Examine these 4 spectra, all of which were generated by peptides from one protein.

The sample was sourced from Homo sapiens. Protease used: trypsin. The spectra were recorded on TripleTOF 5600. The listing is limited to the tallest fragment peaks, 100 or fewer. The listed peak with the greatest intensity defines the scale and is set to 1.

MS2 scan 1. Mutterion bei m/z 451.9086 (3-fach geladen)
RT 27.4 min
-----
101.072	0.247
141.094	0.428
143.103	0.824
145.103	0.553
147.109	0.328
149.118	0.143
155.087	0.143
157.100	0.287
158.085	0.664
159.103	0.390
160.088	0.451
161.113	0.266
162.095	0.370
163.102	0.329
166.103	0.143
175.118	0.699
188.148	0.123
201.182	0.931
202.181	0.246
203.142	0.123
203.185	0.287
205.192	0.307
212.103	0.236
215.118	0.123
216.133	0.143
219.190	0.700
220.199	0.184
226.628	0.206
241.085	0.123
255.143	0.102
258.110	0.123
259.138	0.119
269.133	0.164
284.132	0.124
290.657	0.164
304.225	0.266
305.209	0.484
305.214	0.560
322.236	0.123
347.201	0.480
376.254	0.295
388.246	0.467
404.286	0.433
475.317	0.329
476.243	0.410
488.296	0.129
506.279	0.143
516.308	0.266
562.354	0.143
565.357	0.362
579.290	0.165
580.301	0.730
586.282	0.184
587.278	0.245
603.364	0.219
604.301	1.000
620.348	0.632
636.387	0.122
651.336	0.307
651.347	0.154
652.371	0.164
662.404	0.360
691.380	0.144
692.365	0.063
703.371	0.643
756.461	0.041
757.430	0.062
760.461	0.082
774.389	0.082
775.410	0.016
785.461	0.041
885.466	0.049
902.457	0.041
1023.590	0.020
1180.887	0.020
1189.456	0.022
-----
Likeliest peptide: [+304.2054]-M[+15.9949]QAVQEATR
Conf.: 0.99
Annotation: 175.118 is y1; 259.138 is y2-NH3; 305.209 is tag ion; 347.201 is y3; 476.243 is y4; 516.308 is b2-CH4SO; 580.301 is b2; 586.282 is y5-H2O; 587.278 is y5-NH3; 604.301 is y5; 651.347 is b3; 703.371 is y6; 902.457 is y8

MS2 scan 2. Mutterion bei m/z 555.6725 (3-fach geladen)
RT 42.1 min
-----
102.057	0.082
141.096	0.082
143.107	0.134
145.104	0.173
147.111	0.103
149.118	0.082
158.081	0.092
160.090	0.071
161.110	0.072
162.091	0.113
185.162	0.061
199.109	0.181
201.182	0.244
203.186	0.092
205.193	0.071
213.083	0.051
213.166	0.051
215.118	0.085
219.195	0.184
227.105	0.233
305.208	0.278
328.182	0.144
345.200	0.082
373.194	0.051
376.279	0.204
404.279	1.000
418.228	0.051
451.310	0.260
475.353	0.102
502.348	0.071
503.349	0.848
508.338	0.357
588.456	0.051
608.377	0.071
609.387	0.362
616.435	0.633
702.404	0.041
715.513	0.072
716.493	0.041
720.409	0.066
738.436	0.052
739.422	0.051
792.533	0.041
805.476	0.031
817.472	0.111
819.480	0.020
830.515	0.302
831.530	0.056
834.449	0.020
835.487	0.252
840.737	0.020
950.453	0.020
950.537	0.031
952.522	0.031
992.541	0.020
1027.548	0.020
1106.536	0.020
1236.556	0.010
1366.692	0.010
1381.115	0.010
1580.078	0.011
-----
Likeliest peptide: [+304.2054]-VVIVDPETGK[+304.2054]
Conf.: 0.99
Annotation: 376.279 is a1; 404.279 is b1; 451.310 is y1; 475.353 is a2; 503.349 is b2; 508.338 is y2; 609.387 is y3; 616.435 is b3; 715.513 is b4; 720.409 is y4-H2O; 738.436 is y4; 817.472 is y5-H2O; 830.515 is b5; 835.487 is y5

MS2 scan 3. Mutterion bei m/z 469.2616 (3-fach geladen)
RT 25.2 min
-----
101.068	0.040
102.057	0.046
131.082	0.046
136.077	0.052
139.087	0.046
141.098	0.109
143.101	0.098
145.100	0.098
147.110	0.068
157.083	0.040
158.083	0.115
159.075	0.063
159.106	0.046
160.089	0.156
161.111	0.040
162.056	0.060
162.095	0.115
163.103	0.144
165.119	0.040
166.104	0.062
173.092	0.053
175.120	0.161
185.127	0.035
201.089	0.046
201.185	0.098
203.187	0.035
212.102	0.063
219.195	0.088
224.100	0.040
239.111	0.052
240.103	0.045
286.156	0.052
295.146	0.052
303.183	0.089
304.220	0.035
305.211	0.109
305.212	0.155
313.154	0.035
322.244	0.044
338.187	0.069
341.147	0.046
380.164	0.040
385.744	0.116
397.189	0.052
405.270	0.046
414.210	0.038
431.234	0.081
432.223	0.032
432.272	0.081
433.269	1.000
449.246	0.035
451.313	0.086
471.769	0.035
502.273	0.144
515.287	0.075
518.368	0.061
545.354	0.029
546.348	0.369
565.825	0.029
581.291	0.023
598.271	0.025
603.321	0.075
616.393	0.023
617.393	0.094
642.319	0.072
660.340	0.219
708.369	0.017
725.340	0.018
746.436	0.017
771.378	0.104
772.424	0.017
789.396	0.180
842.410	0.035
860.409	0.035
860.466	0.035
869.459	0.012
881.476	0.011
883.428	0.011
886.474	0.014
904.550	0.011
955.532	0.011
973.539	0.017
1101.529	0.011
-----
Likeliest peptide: [+304.2054]-QLAEGTAQQR
Conf.: 0.99
Annotation: 131.082 is int GT-CO; 159.075 is int GT; 173.092 is int TA; 175.120 is y1; 185.127 is int LA; 201.089 is int AE; 286.156 is y2-NH3; 303.183 is y2; 305.212 is tag ion; 405.270 is a1; 414.210 is y3-NH3; 431.234 is y3; 433.269 is b1; 502.273 is y4; 518.368 is a2; 546.348 is b2; 603.321 is y5; 617.393 is b3; 642.319 is y6-H2O; 660.340 is y6; 746.436 is b4; 771.378 is y7-H2O; 789.396 is y7; 842.410 is y8-H2O; 860.409 is y8

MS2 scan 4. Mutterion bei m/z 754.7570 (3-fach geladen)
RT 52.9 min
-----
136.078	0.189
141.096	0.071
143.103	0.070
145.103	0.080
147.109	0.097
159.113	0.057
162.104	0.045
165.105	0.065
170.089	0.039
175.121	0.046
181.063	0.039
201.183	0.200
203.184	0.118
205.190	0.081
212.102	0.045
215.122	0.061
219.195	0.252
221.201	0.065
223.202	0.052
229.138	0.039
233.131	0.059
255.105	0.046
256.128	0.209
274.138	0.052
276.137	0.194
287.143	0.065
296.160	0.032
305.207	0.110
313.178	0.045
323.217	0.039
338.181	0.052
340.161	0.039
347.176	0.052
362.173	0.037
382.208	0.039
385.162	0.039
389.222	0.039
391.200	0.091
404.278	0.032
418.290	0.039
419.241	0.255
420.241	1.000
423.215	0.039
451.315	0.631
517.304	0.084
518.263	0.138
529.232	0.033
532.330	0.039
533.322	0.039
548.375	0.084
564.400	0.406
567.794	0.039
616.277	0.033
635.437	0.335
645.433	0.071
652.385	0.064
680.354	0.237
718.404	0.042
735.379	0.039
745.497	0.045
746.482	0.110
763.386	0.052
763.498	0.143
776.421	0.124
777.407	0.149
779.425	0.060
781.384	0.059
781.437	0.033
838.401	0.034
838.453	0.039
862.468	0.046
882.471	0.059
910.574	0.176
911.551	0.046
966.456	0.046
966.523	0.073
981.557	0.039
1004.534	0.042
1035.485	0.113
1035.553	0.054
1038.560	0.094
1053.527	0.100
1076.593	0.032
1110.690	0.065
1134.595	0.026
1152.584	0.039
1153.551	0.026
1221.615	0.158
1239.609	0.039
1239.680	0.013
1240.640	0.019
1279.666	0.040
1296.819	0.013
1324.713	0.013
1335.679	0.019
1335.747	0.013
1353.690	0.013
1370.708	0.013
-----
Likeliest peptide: [+304.2054]-DPYTGQSVSLFQALK[+304.2054]
Conf.: 0.99
Annotation: 136.078 is Y immonium; 256.128 is int SVS-H2O; 274.138 is int SVS; 362.173 is int PYT; 420.241 is b1; 451.315 is y1; 564.400 is y2; 635.437 is y3; 680.354 is b3; 746.482 is y4-NH3; 763.386 is b4-H2O; 763.498 is y4; 910.574 is y5; 1035.485 is b7-H2O; 1053.527 is b7; 1110.690 is y7; 1134.595 is b8-H2O; 1152.584 is b8; 1221.615 is b9-H2O; 1239.609 is b9; 1335.679 is b10-NH3

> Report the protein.
Plectin (PLEC, Q15149).